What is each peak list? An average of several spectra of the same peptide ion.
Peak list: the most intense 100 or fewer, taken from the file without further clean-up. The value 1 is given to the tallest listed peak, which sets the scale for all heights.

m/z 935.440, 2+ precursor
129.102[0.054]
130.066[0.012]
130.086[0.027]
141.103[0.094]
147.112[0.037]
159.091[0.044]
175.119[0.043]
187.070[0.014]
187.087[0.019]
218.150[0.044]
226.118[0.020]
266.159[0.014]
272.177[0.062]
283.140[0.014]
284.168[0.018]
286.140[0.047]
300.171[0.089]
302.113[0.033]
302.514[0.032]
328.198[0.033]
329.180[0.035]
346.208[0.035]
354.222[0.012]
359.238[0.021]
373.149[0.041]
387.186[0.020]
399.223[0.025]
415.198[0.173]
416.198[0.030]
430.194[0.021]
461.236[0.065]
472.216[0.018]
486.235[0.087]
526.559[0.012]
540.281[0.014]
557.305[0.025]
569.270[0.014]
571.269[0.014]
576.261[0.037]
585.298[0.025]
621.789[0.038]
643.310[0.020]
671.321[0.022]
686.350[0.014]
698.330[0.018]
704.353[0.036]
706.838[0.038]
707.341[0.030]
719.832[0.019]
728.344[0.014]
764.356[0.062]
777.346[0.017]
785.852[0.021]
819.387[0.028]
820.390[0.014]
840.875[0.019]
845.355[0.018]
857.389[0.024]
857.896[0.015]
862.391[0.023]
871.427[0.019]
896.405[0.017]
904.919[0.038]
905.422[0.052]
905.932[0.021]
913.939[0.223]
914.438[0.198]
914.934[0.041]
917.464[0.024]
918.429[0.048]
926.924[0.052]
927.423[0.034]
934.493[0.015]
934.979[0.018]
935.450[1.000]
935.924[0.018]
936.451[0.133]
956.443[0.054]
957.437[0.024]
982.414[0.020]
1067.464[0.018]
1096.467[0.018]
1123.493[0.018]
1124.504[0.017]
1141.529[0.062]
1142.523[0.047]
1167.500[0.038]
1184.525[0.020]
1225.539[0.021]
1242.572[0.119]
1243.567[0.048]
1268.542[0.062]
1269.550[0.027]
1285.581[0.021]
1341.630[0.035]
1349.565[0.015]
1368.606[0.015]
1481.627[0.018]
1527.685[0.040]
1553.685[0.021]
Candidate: LWDAVT[Carbamyl]GQHDKDDQAK - 99%
Chemical formula: C79H120N24O29
Calculated mass: 1868.8653 Da
Intensity explained: 58%
Bonds covered: 13 of 15
Matched peaks: 129.102 -> y(1)-H2O, 130.086 -> y(1)-NH3, 147.112 -> y(1), 159.091 -> imm. W, 187.070 -> int(DA), 218.150 -> y(2), 272.177 -> a(2), 286.140 -> int(DAV), 300.171 -> b(2), 302.113 -> int(WD), 328.198 -> y(3)-H2O, 329.180 -> y(3)-NH3, 346.208 -> y(3), 373.149 -> int(WDA), 415.198 -> b(3), 416.198 -> b(3) isotope, 430.194 -> int(DAVT[Carbamyl]), 461.236 -> y(4), 472.216 -> int(WDAV), 486.235 -> b(4), 557.305 -> a(5), 571.269 -> y(10)²⁺, 576.261 -> y(5), 585.298 -> b(5), 686.350 -> y(6)-H2O, 704.353 -> y(6), 719.832 -> y(13)-NH3²⁺, 728.344 -> y(13)²⁺, 777.346 -> y(14)-NH3²⁺, 785.852 -> y(14)²⁺, 819.387 -> y(7), 820.390 -> y(7) isotope, 862.391 -> b(15)²⁺, 926.924 -> precursor-NH3²⁺, 927.423 -> precursor-NH3²⁺ isotope, 935.450 -> precursor²⁺, 956.443 -> y(8), 957.437 -> y(8) isotope, 1067.464 -> y(9)-NH3, 1123.493 -> y(10)-H2O, 1124.504 -> y(10)-H2O isotope, 1141.529 -> y(10), 1142.523 -> y(10) isotope, 1268.542 -> y(11)-NH3, 1269.550 -> y(11)-NH3 isotope, 1285.581 -> y(11), 1553.685 -> y(14)-NH3

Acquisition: The sample comes from Escherichia coli. Which fragmentation method? HCD.